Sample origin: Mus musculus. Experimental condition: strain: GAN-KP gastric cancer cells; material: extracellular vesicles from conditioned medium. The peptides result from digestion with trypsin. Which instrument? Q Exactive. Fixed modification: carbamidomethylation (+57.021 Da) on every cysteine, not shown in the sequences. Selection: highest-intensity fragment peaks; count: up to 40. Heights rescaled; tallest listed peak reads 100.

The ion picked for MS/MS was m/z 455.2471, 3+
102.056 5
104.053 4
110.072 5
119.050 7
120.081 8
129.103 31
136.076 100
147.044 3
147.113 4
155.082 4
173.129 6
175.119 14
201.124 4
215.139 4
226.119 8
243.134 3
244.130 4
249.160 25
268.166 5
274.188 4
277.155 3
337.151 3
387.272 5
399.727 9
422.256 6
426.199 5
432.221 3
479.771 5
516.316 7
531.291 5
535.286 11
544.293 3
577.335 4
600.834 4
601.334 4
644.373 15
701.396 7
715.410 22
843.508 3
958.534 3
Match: YLEDKAQELVR
How sure: 99%
Other possibilities: none close
Modified residues: none
Chemical formula: C60H98N16O20
Calculated mass: 1362.7143 Da
Precursor error: +3.8 ppm
Bond coverage: 10 of 10
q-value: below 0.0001
Organism: Mus musculus
Observed mass: 1362.719 Da
Identified fragments: Imm-E (102.056), Imm-Y (136.076), y1 (175.119), internal LE-CO (215.139), internal LE (243.134), internal DK (244.130), a2 (249.160), y2 (274.188), b2 (277.155), y3 (387.272), y7 2+ (422.256), y8 2+ (479.771), y4 (516.316), y9-H2O 2+ (535.286), y9 2+ (544.293), y10 2+ (600.834), y10 2+ isotope (601.334), y5 (644.373), y6 (715.410), y7 (843.508), y8 (958.534)